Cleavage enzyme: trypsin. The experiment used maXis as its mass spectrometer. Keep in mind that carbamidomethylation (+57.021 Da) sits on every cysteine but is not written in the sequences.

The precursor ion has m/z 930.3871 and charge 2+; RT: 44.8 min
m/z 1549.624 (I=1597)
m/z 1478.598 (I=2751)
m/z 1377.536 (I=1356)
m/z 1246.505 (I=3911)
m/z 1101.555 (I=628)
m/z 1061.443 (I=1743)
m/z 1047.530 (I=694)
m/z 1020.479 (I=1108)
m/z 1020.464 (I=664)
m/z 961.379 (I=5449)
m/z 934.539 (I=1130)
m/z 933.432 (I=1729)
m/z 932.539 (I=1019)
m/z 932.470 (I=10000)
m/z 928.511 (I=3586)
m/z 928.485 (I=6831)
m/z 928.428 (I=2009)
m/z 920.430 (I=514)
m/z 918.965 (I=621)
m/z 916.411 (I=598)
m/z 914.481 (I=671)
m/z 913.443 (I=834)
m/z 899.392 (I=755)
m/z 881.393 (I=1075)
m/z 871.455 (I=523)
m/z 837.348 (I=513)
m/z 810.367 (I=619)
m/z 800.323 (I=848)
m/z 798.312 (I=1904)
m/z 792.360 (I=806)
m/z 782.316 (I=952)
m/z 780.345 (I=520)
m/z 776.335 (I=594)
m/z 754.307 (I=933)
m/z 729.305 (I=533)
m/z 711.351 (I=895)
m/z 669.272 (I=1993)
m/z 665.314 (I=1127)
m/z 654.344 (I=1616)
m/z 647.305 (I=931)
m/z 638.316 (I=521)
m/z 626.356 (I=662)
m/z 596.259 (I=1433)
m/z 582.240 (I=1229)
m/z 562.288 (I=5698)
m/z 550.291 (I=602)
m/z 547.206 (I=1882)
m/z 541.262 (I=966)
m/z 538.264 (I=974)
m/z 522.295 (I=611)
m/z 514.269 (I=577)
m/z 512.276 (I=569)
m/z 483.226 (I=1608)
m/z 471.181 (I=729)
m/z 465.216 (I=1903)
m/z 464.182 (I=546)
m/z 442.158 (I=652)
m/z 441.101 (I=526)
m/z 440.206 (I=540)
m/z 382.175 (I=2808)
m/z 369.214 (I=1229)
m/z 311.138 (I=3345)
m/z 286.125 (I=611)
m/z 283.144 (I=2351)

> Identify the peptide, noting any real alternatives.
YFATMGEVYESGCMSK
Posterior probability: 0.99

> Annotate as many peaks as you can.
[(961.379, "y_8"), (1246.505, "y_11"), (311.138, "b_2"), (382.175, "b_3"), (1478.598, "y_13"), (283.144, "a_2"), (669.272, "y_6"), (798.312, "y_7"), (465.216, "b_4-H2O"), (483.226, "b_4"), (1549.624, "y_14"), (596.259, "b_5-H2O"), (1377.536, "y_12"), (582.240, "y_5"), (881.393, "b_8-H2O"), (782.316, "b_7-H2O"), (800.323, "b_7"), (899.392, "b_8")]

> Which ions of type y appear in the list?
y5, y6, y7, y8, y11, y12, y13 and y14.

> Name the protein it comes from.
Elongator complex protein 1 (ELP1, Q9FNA4), residues 187 to 202 (shared; other genes: 4).